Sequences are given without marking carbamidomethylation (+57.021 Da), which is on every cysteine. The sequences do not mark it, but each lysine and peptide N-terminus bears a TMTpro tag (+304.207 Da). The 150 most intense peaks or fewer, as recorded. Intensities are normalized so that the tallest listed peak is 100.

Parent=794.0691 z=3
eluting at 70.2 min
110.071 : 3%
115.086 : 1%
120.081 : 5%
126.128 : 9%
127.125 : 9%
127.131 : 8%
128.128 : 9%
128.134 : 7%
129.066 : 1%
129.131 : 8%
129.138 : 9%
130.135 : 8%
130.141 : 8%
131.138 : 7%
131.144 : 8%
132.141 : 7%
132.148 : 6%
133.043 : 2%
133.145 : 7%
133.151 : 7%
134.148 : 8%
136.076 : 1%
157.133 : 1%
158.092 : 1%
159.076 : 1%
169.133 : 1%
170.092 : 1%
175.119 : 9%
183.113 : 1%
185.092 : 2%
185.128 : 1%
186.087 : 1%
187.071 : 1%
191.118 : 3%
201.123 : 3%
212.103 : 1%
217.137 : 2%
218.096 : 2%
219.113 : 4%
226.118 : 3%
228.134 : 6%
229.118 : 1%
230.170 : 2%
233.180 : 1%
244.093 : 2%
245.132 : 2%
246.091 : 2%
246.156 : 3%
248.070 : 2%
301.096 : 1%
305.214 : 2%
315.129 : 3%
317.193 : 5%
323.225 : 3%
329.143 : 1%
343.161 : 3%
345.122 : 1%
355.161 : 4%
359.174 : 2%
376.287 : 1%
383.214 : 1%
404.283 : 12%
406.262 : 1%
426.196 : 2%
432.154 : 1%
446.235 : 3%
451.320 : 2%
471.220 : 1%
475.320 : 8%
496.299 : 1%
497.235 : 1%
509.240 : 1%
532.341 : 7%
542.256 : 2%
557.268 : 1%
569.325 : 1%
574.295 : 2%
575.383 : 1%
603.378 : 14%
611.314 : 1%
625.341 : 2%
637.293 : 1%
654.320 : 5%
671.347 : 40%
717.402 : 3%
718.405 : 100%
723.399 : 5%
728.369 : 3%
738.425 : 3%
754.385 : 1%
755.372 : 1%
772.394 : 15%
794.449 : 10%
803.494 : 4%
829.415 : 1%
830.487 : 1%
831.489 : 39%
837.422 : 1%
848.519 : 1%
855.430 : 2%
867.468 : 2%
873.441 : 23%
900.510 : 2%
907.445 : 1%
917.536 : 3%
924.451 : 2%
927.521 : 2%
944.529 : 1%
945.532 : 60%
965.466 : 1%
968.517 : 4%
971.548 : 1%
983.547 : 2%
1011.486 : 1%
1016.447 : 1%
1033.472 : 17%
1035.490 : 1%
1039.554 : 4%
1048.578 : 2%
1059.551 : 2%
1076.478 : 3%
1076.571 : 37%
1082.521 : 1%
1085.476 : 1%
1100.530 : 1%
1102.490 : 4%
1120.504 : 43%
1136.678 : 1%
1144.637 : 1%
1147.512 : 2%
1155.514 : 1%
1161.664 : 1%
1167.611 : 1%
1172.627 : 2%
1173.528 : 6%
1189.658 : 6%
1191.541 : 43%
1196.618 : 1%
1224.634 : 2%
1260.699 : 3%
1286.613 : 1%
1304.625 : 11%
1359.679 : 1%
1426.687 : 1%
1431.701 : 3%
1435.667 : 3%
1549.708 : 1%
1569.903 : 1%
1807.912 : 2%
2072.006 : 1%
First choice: VAGADINMLASCTTPQEAAR - very high, 99%
PTMs: only the fixed ones | Elemental formula: C92[13C]7H167N27[15N]2O34S2 | Precursor error: +0.3 ppm | Matched intensity: 86% | Backbone bonds with an ion: 19 of 19 | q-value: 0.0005 | Neutral mass: 2379.185 Da | Residues the ladder does not order: none
Labelled peaks:
reporter ion: 126.128
reporter ion: 127.125
reporter ion: 127.131
reporter ion: 128.128
reporter ion: 128.134
internal AG: 129.066
reporter ion: 129.131
reporter ion: 129.138
reporter ion: 130.135
reporter ion: 130.141
reporter ion: 131.138
reporter ion: 131.144
reporter ion: 132.141
reporter ion: 132.148
imm(C(cam)): 133.043
reporter ion: 133.145
reporter ion: 133.151
reporter ion: 134.148
internal LA-28: 157.133
y1-17: 158.092
internal AS: 159.076
y1: 175.119
internal LA: 185.128
internal AD: 187.071
internal DI-28: 201.123
internal ML-28: 217.137
internal NM-28: 218.096
internal PQ: 226.118
internal IN: 228.134
internal DI: 229.118
internal GAD: 244.093
internal ML: 245.132
internal NM: 246.091
y2: 246.156
internal SC: 248.070
whole tag: 305.214
internal AGAD: 315.129
y3: 317.193
internal QEA: 329.143
internal DIN: 343.161
internal PQE: 355.161
internal INM: 359.174
a1: 376.287
b1: 404.283
internal PQEA: 426.196
y4: 446.235
b2: 475.320
internal PQEAA: 497.235
b3: 532.341
y5-17: 557.268
y5: 574.295
a4: 575.383
b4: 603.378
y6-17: 654.320
y6: 671.347
b5: 718.405
y7-18: 754.385
y7-17: 755.372
y7: 772.394
a6: 803.494
b6: 831.489
y8-18: 855.430
y8: 873.441
a7: 917.536
b7-18: 927.521
b7: 945.532
y9-17: 1016.447
y9: 1033.472
a8: 1048.578
b8-17: 1059.551
b8: 1076.571
y10-18: 1102.490
y10: 1120.504
a9: 1161.664
b9-17: 1172.627
y11-18: 1173.528
b9: 1189.658
y11: 1191.541
b10: 1260.699
y12-18: 1286.613
y12: 1304.625
y13: 1435.667
y14: 1549.708

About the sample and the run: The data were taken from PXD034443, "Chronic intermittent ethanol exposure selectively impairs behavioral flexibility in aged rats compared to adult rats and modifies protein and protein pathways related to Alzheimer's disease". Species sampled: Rattus norvegicus. Conditions of this sample: material: hippocampus; time: young adult (8 weeks old at start); tmt mix: ethanol gavage and water gavage rats; fraction: 24. Proteolytic enzyme: trypsin. Instrument | Q Exactive HF.